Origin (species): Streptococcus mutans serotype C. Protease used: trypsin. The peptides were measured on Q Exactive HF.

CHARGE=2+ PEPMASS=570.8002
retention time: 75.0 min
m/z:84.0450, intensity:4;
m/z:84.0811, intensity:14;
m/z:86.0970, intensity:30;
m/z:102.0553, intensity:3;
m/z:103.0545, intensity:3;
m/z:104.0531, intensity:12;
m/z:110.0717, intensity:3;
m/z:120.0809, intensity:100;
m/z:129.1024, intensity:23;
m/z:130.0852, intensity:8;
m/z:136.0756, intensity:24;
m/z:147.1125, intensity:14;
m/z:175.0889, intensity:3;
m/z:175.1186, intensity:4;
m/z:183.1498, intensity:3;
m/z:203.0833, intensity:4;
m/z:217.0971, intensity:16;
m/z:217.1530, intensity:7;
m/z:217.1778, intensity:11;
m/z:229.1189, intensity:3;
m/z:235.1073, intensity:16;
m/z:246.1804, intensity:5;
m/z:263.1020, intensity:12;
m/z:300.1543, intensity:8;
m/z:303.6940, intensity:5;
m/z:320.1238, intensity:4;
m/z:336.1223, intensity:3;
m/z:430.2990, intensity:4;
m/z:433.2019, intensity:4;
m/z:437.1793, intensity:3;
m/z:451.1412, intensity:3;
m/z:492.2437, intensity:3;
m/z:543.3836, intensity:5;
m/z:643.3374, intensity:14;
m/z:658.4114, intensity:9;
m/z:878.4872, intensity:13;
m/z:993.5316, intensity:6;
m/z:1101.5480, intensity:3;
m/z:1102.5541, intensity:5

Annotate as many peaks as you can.
  147.1125 y1 +K
  246.1804 y2 +V
  430.2990 y4 +AL
  543.3836 y5 +I
  658.4114 y6 +D
  878.4872 y8 +GY
  993.5316 y9 +D
  263.1020 b2 +FD
  320.1238 b3 +G
  129.1024 y1-H2O
  130.0852 y1-NH3
  235.1073 a2
  229.1189 internal DI
  300.1543 internal DIA
  451.1412 internal DGYD
  84.0811 K-NH3 immonium
  86.0970 L/I immonium
  120.0809 F immonium
  136.0756 Y immonium

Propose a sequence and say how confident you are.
{"FDGYDIALVK": "confident, 99%"}

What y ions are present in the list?
y1, y2, y4, y5, y6, y8 and y9.

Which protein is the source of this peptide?
Transporter substrate-binding domain-containing protein (IGS65_005615, A0AAX1JZT6), residues 52 to 61.

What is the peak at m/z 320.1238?
mz=320.1238; ion=b3; description=the first 3 residues (FDG), charge 1+